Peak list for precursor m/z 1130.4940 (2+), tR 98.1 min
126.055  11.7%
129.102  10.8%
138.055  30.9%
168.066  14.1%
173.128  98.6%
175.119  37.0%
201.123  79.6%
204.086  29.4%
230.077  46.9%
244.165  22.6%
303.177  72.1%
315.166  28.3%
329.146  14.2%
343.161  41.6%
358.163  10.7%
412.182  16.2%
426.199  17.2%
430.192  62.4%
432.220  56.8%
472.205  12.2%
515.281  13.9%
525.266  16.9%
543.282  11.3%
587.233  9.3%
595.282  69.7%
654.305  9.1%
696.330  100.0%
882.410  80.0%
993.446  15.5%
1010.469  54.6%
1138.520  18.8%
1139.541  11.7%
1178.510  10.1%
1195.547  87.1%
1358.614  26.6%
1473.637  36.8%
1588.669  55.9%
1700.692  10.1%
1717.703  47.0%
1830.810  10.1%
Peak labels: y5 696.330 | a2 173.128 | y9 1195.547 | y6 882.410 | b2 201.123 | y2 303.177 | y4 595.282 | b4 430.192 | y3 432.220 | y12 1588.669 | y7 1010.469 | y13 1717.703 | ND internal 230.077 | NDL internal 343.161 | y1 175.119 | y11 1473.637 | b3 315.166 | y10 1358.614 | y8 1138.520 | b5-H2O 525.266 | b4-H2O 412.182 | y7-NH3 993.446 | VND internal 329.146 | a5 515.281 | NDLE internal 472.205 | b5 543.282 | DLE internal 358.163 | y13-NH3 1700.692 | b6-H2O 654.305
Likeliest peptide: TVNDLEDS[Formyl]YGQQWTYEQR
Confidence: strong
PTMs: formylation on S8
Explained intensity: 87%
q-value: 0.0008
From protein: Sodium/potassium-transporting ATPase subunit alpha-3 (Atp1a3, Q6PIC6)
Taxon: Mus musculus
Neutral mass: 2258.973 Da

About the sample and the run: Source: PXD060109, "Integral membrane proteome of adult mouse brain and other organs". organism=Mus musculus. Membrane preparations extracted with 100 mM Na2CO3 pH 11, pellets solubilized in ComplexioLyte91, short SDS-PAGE, in-gel tryptic digestion; nanoLC C18 reversed-phase, LTQ Orbitrap XL (also Q Exactive HF-X), label-free quantification. Sample conditions: genotype: wild type; material: forebrain; extract: integral membrane fraction (carbonate-extracted); time: adult. Proteolytic enzyme: trypsin.